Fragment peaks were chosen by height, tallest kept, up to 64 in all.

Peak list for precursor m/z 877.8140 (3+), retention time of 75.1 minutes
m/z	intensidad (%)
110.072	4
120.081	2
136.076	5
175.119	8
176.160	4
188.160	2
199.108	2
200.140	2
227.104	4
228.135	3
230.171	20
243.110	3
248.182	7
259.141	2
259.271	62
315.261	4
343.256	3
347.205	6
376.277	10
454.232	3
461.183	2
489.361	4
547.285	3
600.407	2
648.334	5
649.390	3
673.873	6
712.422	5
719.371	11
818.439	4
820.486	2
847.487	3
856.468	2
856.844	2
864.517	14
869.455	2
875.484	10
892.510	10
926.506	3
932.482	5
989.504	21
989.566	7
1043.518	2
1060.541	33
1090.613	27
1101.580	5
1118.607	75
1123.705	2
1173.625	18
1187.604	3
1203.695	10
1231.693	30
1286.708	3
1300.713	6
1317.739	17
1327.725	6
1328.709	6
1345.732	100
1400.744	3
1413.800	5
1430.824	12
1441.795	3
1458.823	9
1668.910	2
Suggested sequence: (tmt)-IRETYPELNIIAGNVATAEATR
ID confidence: near certain
Runners-up: none
Error: -1.1 ppm
Explained intensity: 79%
Bonds covered: 16 of 21
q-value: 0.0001
Source protein: Inosine-5'-monophosphate dehydrogenase (guaB, P21879)
Location: 267-288
Taxon: Bacillus subtilis
Neutral mass: 2630.420 Da
Order not fixed by the main ion series: R2-Y5, A18-E19, A20-T21
Fragment annotation: {"1345.732": "b9", "1118.607": "b7", "1060.541": "y11", "1231.693": "b8", "1090.613": "a7", "989.504": "y10", "230.171": "cleaved tag", "1173.625": "y12", "1317.739": "a9", "864.517": "a5", "1430.824": "a10", "719.371": "y7", "892.510": "b5", "875.484": "b5-NH3", "1203.695": "a8", "1458.823": "b10", "175.119": "y1", "989.566": "b6", "1327.725": "b9-H2O", "347.205": "y3", "1328.709": "b9-NH3", "648.334": "y6", "932.482": "y9", "712.422": "b4-NH3", "136.076": "Y immonium", "1101.580": "b7-NH3", "818.439": "y8", "227.104": "int PE", "315.261": "a1", "228.135": "int LN", "1286.708": "y13", "547.285": "y5", "343.256": "b1", "1441.795": "b10-NH3", "454.232": "int PELN", "1400.744": "y14", "243.110": "int AGN", "1043.518": "y11-NH3", "200.140": "int LN-CO", "600.407": "a3", "199.108": "int PE-CO", "259.141": "y2-NH3"}

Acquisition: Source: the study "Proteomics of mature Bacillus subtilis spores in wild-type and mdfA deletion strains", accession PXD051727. Organism of origin: Bacillus subtilis PY79. Experimental condition: strain: PY79; material: mature spores; extract: high pH reversed-phase peptide fraction; fraction: 4. Digestion of the proteins employed trypsin. MS instrument: Orbitrap Fusion.